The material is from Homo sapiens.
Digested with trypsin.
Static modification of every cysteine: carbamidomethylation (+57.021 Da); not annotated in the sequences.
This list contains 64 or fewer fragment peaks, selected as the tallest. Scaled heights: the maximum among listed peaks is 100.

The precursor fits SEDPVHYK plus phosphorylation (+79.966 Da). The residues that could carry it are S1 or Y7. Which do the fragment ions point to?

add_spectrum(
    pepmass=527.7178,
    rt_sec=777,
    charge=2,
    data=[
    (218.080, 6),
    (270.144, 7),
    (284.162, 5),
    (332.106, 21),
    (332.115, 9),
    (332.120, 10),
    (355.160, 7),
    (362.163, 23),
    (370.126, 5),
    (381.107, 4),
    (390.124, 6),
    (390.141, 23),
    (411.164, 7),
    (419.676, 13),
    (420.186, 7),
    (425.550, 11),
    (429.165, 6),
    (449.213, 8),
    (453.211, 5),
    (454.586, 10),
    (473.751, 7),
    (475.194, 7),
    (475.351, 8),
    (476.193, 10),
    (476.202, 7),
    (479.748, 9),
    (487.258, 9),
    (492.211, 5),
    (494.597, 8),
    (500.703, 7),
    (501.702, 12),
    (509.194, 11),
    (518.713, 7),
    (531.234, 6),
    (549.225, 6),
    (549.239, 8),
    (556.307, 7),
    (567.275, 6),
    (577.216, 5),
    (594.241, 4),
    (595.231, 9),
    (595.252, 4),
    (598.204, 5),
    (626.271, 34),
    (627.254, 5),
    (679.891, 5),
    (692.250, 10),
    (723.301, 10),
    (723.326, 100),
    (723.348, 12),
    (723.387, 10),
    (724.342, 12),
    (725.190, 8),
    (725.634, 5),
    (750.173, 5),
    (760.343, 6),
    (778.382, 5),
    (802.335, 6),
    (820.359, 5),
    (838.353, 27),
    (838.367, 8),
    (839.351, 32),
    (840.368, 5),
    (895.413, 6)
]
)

Localized to Y7: SEDPVHY(+79.97)K. What is seen for y4 at 626.271, y5 at 723.326 and y6 at 838.353 fits Y7 and does not fit S1.

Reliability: highly likely
Assigned peaks: 723.33: y5; 626.27: y4; 838.35: y6; 390.14: y2; 362.16: y5++; 332.11: b3; 419.68: y6++; 509.19: y3-H2O; 449.21: internal DPVH; 475.19: y7-H2O++; 411.16: y6-NH3++; 518.71: precursor-H2O++; 429.17: b4; 577.22: internal PVHY(+79.97)